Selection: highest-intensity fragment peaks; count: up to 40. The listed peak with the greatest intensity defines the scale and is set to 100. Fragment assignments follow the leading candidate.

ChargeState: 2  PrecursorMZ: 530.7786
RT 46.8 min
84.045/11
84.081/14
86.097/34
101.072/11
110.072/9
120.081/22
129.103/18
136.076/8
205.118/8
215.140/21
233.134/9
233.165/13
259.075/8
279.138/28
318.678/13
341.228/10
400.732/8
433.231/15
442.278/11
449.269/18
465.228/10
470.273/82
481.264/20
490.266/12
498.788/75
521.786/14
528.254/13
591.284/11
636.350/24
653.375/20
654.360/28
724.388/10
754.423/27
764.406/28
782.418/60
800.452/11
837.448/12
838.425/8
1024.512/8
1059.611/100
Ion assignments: 279.138 [y2 +M[+15.9949]L], 591.284 [y5 +PSQ], 341.228 [b3 +RLA], 470.273 [b4 +E], 654.360 [b6 +PS], 782.418 [b7 +Q], 465.228 [b8++ +M[+15.9949]], 215.140 [y2-CH4SO], 636.350 [b6-H2O], 318.678 [b6-H2O++], 764.406 [b7-H2O], 442.278 [a4], 754.423 [a7], 84.045 [E-H2O immonium], 86.097 [L/I immonium], 101.072 [Q immonium]
ID: RLAEPSQM[+15.9949]L - 0.99
Modified residues: oxidation on M8
Monoisotopic mass: 1059.5383 Da
Error: +4.1 ppm
Precursor neutral mass: 1059.543 Da

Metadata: The sample comes from Homo sapiens. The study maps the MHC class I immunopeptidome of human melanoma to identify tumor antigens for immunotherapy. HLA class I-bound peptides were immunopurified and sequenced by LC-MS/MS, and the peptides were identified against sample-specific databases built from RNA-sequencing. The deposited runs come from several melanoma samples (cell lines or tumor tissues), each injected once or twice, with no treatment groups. Recorded for this sample: extract: MHC class I immunoprecipitated peptides. Protease: none. The mass spectrometer was orbitrap.